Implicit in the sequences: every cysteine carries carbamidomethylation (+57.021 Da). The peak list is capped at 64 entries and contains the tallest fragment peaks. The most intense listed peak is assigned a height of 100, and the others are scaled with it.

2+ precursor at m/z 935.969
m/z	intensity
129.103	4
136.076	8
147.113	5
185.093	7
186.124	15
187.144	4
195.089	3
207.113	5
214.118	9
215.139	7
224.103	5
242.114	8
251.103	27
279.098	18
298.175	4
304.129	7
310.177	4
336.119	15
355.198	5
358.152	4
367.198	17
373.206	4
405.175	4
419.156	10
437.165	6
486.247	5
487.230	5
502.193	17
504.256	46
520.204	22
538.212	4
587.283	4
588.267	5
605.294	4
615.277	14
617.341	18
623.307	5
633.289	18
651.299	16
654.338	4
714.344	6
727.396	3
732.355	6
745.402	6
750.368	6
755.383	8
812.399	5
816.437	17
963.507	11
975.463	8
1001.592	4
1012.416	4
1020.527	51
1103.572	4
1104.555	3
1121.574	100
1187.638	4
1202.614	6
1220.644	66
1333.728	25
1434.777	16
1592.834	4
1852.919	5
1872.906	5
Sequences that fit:
- DYGTTLVTGFAQIHGYK (0.99)
PTMs: none; Calculated monoisotopic mass: 1869.9261 Da; Explained intensity: 77%; Cleavages seen: 15 of 16; Observed mass: 1869.923 Da; Order taken from the database: D1-Y2
Peaks accounted for:
y1-H2O 129.103
imm(Y) 136.076
y1 147.113
int(TL-CO) 187.144
int(HG) 195.089
int(TL) 215.139
a2 251.103
b2 279.098
y2 310.177
b3 336.119
int(HGY) 358.152
y3 367.198
int(GTTL) 373.206
b4-H2O 419.156
b4 437.165
y4-H2O 486.247
y4-NH3 487.230
y4 504.256
b5-H2O 520.204
b5 538.212
y5 617.341
a6 623.307
b6-H2O 633.289
b6 651.299
b7-H2O 732.355
y6 745.402
b7 750.368
y7 816.437
y8 963.507
y9 1020.527
y10-H2O 1103.572
y10-NH3 1104.555
y10 1121.574
y11 1220.644
y12 1333.728
y13 1434.777
y15 1592.834

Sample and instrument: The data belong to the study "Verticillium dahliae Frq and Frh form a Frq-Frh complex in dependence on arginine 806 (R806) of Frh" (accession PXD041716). The sample was taken from Verticillium dahliae JR2. Sample details: strain: JR2; material: mycelium; medium: simulated xylem medium; time: 2 days; extract: GFP pull-down eluate. Digestion of the proteins employed trypsin. Spectra were acquired on Q Exactive HF. The peak lists were processed by MaxQuant, which moves fragments of known charge to their 1+ m/z.